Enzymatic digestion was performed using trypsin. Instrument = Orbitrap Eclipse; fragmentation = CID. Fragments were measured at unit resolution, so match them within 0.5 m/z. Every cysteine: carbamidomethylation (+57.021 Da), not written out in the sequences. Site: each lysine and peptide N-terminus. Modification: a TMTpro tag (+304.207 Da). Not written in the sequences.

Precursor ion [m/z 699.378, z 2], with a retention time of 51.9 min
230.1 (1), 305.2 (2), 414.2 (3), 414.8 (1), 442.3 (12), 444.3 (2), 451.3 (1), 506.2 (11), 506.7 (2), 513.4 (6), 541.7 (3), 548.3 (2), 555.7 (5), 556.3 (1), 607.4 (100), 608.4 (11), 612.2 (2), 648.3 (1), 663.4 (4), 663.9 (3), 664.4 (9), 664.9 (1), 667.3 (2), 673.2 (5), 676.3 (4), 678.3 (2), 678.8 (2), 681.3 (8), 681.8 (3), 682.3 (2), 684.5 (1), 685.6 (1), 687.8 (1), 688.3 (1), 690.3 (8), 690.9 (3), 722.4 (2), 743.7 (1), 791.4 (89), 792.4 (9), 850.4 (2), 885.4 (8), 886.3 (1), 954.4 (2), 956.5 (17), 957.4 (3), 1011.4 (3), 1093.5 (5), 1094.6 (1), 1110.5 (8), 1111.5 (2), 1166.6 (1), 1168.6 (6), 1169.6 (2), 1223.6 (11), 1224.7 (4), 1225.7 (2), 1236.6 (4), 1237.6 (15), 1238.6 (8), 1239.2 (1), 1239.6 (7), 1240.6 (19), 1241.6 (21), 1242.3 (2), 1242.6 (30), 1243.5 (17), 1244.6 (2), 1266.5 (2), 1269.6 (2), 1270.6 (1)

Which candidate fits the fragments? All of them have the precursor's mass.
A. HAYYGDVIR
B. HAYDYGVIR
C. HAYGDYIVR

Best fit: B

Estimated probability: 99%
Peak annotations: 414.2 = a1; 442.3 = b1; 506.2 = b6++; 513.4 = b2; 607.4 = y5; 608.4 = y5 M+1; 676.3 = b3; 690.3 = precursor-H2O++; 722.4 = y6; 791.4 = b4; 792.4 = b4 M+1; 885.4 = y7; 886.3 = y7 M+1; 954.4 = b5; 956.5 = y8; 957.4 = y8 M+1; 1011.4 = b6; 1093.5 = b7-NH3; 1094.6 = b7-NH3 M+1; 1110.5 = b7; 1111.5 = b7 M+1; 1223.6 = b8; 1224.7 = b8 M+1